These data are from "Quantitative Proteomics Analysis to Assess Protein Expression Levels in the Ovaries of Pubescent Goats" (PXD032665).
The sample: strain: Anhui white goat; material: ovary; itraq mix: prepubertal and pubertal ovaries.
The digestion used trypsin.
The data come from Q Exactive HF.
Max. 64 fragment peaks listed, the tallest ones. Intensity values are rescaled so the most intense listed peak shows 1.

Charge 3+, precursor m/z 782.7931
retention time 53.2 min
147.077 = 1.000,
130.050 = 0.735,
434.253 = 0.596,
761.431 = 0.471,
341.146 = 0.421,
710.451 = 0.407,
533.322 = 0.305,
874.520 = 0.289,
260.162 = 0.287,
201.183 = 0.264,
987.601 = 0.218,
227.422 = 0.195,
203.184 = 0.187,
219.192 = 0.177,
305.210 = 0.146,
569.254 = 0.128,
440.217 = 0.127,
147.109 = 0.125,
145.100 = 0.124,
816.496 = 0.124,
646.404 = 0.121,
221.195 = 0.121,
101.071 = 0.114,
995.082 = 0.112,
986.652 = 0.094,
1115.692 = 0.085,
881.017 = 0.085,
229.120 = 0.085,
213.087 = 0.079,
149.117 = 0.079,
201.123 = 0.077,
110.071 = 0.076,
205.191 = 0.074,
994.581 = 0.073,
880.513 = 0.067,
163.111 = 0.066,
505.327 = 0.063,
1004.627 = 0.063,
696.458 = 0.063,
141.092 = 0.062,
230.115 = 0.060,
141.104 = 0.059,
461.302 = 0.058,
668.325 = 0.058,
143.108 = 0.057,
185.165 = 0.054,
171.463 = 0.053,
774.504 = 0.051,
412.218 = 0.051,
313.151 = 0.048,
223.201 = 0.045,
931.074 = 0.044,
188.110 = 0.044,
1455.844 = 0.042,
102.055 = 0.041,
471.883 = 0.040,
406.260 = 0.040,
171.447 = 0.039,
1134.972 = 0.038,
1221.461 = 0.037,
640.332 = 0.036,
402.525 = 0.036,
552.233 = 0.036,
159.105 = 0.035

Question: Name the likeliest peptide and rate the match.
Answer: [iTRAQ8plex]-EVIDLIK[iTRAQ8plex]PDQVEVIQ - 0.99

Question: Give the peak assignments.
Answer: imm. Q (101.07); imm. E (102.06); y1-NH3 (130.05); y1 (147.08); ID-CO internal (201.12); PD internal (213.09); ID internal (229.12); y2 (260.16); cleaved tag (305.21); PDQ internal (341.15); a1 (406.26); b1 (434.25); a2 (505.33); b2 (533.32); PDQVE internal (569.25); b3 (646.40); PDQVEV internal (668.33); b7++ (710.45); b4 (761.43); DLIK[iTRAQ8plex] internal (774.50); b9++ (816.50); b5 (874.52); b10++ (880.51); b10++ 13C (881.02); b6 (987.60); b12++ (994.58); b12++ 13C (995.08); y10-NH3 (1455.84)

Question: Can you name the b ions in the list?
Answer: b1, b2, b3, b4, b5, b6, b7, b9, b10 and b12.